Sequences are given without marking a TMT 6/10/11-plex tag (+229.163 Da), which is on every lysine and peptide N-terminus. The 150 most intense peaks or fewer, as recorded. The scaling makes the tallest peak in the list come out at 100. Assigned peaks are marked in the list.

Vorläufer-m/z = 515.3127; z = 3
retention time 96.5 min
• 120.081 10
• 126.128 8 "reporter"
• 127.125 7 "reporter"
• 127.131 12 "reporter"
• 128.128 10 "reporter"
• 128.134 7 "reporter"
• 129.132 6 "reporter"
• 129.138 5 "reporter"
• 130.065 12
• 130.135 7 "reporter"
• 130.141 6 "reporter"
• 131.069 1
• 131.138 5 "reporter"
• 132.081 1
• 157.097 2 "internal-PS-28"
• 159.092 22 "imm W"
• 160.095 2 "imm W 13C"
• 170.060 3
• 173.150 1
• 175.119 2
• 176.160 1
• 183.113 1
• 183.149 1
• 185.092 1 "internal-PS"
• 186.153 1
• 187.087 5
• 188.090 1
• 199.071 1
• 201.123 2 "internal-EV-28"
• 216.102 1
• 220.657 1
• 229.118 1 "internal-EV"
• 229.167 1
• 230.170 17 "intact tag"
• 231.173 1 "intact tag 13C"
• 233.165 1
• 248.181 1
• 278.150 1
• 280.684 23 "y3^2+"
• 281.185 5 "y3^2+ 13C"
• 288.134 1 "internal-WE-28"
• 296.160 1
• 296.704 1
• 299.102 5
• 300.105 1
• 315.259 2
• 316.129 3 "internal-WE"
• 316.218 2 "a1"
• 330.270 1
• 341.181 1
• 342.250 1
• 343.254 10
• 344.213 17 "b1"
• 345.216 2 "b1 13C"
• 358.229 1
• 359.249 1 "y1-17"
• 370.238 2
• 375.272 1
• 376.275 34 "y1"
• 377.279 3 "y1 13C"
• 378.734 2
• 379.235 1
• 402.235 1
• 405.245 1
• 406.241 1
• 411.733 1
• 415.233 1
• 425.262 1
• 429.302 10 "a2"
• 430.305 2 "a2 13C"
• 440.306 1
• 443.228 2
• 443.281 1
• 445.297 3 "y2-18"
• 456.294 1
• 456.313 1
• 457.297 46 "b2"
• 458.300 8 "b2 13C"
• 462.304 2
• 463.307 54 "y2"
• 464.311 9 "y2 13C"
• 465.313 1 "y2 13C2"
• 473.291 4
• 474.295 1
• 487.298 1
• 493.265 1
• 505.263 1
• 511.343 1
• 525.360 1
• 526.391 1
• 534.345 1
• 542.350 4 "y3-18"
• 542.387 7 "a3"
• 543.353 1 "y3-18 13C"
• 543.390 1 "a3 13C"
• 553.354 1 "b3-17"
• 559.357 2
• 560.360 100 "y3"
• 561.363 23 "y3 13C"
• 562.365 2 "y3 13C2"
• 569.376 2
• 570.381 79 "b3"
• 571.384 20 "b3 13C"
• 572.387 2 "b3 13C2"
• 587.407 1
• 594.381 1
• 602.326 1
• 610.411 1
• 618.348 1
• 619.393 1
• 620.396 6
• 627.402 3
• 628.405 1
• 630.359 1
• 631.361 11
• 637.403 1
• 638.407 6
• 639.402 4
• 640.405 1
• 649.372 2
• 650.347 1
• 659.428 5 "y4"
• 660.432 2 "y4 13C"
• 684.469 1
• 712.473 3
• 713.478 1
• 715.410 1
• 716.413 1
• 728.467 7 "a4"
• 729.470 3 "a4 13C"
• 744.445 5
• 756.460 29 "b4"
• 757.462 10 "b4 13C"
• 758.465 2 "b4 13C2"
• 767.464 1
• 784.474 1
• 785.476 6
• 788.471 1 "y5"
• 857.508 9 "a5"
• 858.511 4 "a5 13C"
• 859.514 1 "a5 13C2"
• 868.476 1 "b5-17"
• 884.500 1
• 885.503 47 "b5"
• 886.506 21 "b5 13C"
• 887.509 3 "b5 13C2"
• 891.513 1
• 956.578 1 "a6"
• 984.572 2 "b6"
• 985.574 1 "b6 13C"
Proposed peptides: {"NLLWEVPSK": "99%"}
PTMs: only the fixed ones
Theoretical neutral mass: 1542.9176 Da
Error: -0.8 ppm
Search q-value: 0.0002
Protein's organism: Drosophila melanogaster
Observed mass: 1542.916 Da
Probable second peptide in the scan: LPPTFLDASK, 3+, precursor 516.31. Ions: 440.306 (b2), 534.345 (y3), 638.407 (b4), 649.372 (y4), 785.476 (b5)

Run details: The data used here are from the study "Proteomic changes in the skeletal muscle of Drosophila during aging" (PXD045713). Source species: Drosophila melanogaster. Experimental condition: run type: fraction series; strain: w1118; material: thorax (skeletal muscle), male; mixed conditions: age 1 week and 8 weeks; fraction: 8. Enzymatic digestion was performed using trypsin. Instrument and fragmentation method: Orbitrap Fusion, HCD.